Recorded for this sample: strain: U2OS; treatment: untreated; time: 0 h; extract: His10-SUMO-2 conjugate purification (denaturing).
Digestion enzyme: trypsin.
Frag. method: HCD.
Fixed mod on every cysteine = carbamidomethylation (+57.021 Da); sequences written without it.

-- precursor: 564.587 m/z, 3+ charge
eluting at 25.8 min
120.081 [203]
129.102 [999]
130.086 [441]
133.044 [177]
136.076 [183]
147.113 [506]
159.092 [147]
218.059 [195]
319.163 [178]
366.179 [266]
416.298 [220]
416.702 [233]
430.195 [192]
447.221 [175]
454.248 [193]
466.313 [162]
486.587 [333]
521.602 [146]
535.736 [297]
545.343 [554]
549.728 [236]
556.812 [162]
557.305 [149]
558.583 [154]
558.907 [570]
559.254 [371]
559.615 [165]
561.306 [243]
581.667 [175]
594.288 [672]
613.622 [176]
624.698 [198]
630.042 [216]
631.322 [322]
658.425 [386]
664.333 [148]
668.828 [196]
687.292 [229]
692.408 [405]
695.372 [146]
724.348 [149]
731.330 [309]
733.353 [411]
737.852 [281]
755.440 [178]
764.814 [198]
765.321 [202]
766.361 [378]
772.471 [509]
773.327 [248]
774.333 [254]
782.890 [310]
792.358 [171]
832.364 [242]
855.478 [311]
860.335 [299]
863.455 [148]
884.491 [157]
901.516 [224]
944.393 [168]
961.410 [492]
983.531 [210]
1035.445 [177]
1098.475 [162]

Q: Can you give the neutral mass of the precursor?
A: Taking the proton mass 1.00728 off the m/z and then multiplying by 3 gives 1690.739 Da.

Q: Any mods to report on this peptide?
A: Modifications to report: none.

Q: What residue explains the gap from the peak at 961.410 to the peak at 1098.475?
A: The two peaks differ by 137.065; this matches histidine (H), residue mass 137.059.

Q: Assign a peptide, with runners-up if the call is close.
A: CGLERDETHFQGDK
ID confidence: very strong, 99%

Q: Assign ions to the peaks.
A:
m/z 120.081: immonium F
m/z 129.102: y1-H2O
m/z 130.086: y1-NH3
m/z 133.044: a1
m/z 147.113: y1
m/z 218.059: b2
m/z 319.163: y3
m/z 366.179: y6++
m/z 416.702: y7++
m/z 430.195: y4-NH3
m/z 447.221: y4
m/z 549.728: b9++
m/z 558.583: precursor-H2O+++
m/z 558.907: precursor-NH3+++
m/z 594.288: y5
m/z 687.292: b11++
m/z 737.852: y12++
m/z 764.814: b13-NH3++
m/z 765.321: b13-NH3++ isotope
m/z 766.361: y13++
m/z 773.327: b13++
m/z 944.393: b8-NH3
m/z 961.410: b8
m/z 1098.475: b9

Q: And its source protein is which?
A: Zinc finger protein 646 (ZNF646, O15015), residues 739 to 752.